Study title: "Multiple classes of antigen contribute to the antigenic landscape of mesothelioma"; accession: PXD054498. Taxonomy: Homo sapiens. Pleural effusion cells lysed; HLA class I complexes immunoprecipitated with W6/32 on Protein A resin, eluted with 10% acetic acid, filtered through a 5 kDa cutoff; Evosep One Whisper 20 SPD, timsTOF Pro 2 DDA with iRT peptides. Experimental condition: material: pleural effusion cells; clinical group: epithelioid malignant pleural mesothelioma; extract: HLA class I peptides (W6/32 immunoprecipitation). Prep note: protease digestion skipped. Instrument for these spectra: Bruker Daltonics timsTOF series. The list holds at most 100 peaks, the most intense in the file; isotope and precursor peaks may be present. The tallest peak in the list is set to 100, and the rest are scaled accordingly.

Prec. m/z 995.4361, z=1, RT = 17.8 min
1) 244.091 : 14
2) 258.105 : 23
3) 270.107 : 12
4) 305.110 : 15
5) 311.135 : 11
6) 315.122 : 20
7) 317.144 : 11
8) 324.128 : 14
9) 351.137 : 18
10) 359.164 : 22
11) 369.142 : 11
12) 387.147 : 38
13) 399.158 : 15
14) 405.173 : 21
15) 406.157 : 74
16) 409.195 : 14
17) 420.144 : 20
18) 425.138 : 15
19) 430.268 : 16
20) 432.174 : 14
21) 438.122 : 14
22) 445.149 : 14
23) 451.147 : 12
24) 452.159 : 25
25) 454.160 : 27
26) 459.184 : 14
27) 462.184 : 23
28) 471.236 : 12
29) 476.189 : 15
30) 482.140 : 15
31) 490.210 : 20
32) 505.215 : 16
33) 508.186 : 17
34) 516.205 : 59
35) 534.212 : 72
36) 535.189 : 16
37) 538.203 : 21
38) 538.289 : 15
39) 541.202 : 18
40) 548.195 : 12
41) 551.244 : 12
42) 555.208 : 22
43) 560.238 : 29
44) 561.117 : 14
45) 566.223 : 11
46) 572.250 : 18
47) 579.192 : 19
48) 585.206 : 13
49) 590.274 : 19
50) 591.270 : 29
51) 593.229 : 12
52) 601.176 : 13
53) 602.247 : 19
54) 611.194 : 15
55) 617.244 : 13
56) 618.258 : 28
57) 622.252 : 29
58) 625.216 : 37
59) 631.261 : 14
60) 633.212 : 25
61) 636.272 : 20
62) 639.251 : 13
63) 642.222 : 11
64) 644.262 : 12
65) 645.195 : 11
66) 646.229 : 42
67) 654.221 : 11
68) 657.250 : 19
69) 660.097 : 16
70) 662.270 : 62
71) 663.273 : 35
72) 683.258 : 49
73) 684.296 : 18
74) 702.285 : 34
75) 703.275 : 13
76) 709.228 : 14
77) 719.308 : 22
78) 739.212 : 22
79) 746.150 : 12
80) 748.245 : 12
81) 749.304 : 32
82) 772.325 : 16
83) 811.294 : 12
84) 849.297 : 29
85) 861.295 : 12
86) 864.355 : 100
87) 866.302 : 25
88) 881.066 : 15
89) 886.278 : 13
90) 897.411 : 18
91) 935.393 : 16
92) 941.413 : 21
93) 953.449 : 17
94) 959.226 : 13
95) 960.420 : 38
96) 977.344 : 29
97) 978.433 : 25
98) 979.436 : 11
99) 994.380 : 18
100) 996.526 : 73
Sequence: FEEQGASDL (0.90)
Mods: none
Theoretical neutral mass: 994.4244 Da
Precursor mass error: +4.5 ppm
Matched intensity: 22%
Source protein: Elongation factor-like GTPase 1 (EFL1, Q7Z2Z2)
Residues: 902-910
Organism: Homo sapiens
Observed mass: 994.429 Da
Order not shown by the fragments: F1-E2, G5-A6, D8-L9
Ion assignments: 406.157: b3, 534.212: b4, 662.270: b6, 516.205: b4-H2O, 387.147: int. EEQ, 663.273: b6 iso1, 702.285: y7-NH3, 749.304: b7, 719.308: y7, 315.122: int. EQG, 590.274: y6, 644.262: b6-H2O, 369.142: int. EEQ-H2O